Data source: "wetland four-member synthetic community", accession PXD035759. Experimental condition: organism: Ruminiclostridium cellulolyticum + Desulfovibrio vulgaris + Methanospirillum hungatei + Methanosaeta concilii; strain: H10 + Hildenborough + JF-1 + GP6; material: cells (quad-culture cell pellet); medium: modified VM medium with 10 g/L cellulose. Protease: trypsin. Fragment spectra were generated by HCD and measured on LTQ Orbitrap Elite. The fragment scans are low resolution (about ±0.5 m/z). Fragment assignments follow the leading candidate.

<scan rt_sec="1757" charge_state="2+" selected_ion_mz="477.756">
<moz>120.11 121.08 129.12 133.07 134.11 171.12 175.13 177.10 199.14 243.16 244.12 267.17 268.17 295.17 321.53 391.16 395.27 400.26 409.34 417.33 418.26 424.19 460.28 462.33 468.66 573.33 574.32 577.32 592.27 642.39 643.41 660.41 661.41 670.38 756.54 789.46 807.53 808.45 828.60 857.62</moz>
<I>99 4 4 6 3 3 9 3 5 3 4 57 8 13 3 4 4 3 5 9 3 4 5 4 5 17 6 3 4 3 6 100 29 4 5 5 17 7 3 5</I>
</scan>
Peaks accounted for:
175.13 → y1
417.33 → y3
573.33 → y5
660.41 → y6
807.53 → y7
295.17 → b2
400.26 → y3-NH3
642.39 → y6-H2O
643.41 → y6-NH3
789.46 → y7-H2O
267.17 → a2
418.26 → y3 isotope
574.32 → y5 isotope
661.41 → y6 isotope
808.45 → y7 isotope
Possible sequences:
  FFSGVIER (near certain)
Calculated mass: 953.4971 Da; Backbone bonds with an ion: 5 of 7; Protein match: CheW protein (Ccel_2099, B8I411); Residues: 115-122; Species: Ruminiclostridium cellulolyticum; Neutral mass: 953.497 Da